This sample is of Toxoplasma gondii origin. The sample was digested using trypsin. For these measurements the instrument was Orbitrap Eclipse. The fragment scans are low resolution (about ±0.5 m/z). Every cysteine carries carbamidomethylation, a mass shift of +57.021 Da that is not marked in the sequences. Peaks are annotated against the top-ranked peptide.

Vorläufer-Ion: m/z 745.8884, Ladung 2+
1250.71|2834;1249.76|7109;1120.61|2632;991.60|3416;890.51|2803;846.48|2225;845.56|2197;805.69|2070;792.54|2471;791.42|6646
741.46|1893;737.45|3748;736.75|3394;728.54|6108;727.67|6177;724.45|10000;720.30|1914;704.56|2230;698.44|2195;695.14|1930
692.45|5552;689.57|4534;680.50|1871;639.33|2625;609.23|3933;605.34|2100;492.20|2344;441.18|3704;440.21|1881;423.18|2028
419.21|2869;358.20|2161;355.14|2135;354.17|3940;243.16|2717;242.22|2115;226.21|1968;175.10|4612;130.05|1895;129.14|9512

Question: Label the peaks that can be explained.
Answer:
y1 175.10
y6 704.56
y7 805.69
y9 991.60
y10 1120.61
y11 1249.76
y12++ 689.57
b2 242.22
y12-H2O++ 680.50
b3-NH3 354.17
precursor-H2O++ 736.75
y11 isotope 1250.71

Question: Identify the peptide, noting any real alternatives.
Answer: LKEEGETETLVSR
ID confidence: 99%

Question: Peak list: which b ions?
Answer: b2.

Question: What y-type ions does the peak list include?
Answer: y1, y6, y7, y9, y10, y11 and y12.

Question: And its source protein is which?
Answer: DNA topoisomerase (ATP-hydrolyzing) (TGME49_221330, S8GTS7), residues 912 to 924.